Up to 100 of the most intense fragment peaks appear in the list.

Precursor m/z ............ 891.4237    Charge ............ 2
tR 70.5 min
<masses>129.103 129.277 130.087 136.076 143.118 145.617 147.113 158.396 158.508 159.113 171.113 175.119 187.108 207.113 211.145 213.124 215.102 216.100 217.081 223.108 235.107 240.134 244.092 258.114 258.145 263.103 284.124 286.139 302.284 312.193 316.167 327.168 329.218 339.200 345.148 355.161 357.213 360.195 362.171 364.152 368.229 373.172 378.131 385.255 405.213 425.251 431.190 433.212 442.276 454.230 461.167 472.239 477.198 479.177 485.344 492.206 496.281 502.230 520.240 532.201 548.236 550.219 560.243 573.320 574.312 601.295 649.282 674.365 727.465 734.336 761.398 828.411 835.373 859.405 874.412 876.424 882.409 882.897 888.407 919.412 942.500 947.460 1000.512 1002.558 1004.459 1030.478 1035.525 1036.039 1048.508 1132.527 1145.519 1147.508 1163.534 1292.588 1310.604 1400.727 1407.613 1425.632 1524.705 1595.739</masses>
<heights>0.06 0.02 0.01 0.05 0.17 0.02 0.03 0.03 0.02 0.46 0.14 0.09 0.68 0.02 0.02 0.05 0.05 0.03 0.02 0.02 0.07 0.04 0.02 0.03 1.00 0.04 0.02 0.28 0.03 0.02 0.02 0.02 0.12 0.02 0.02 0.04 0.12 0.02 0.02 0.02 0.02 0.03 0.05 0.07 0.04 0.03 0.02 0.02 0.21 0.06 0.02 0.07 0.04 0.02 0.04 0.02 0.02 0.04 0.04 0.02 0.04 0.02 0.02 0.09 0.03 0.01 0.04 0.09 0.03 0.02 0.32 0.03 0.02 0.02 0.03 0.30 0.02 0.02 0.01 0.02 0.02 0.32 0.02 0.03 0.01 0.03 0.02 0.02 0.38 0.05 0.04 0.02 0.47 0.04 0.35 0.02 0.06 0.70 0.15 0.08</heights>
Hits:
1. SVAVDFDTADSTMGPLR 99%
PTMs: none; Formula: C75H120N20O28S; Share of listed intensity explained: 84%; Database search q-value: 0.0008; Protein match: Adhesin domain-containing protein (Esi_0024_0144, D8LJ91); Protein positions: 143-159; Precursor neutral mass: 1780.833 Da; Cleavage: one end was not made by the enzyme; Residues whose order the peaks leave open: S1-V2, P15-L16
Peak assignments:
m/z 143.118: VA-CO internal
m/z 159.113: a2+
m/z 171.113: VA internal
m/z 175.119: y1+
m/z 187.108: b2+
m/z 211.145: PL internal
m/z 215.102: VD internal
m/z 217.081: DT internal
m/z 235.107: DF-CO internal
m/z 240.134: b3-H2O+
m/z 258.145: b3+
m/z 263.103: DF internal
m/z 286.139: AVD internal
m/z 329.218: a4+
m/z 339.200: b4-H2O+
m/z 357.213: b4+
m/z 362.171: VDF internal
m/z 364.152: FDT internal
m/z 368.229: y3-NH3+
m/z 378.131: DFD internal
m/z 385.255: y3+
m/z 425.251: y4-NH3+
m/z 442.276: y4+
m/z 454.230: b5-H2O+
m/z 472.239: b5+
m/z 477.198: VDFD internal
m/z 479.177: DFDT internal
m/z 573.320: y5+
m/z 601.295: b6-H2O+
m/z 674.365: y6+
m/z 734.336: b7+
m/z 761.398: y7+
m/z 859.405: y8-NH3+
m/z 876.424: y8+
m/z 882.409: prec-H2O++
m/z 888.407: b9-H2O+
m/z 947.460: y9+
m/z 1048.508: y10+
m/z 1145.519: y11-H2O+
m/z 1163.534: y11+
m/z 1292.588: y12-H2O+
m/z 1310.604: y12+
m/z 1407.613: y13-H2O+
m/z 1425.632: y13+
m/z 1524.705: y14+
m/z 1595.739: y15+

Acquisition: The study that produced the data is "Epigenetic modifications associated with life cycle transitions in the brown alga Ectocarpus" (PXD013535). The specimen is from Ectocarpus siliculosus. Sample conditions: strain: Ec32; material: histones from isolated nuclei; extract: acid-extracted histones, SDS-PAGE gel band, protease digest. Proteolytic enzyme: trypsin. Measured on Q Exactive HF-X (HCD).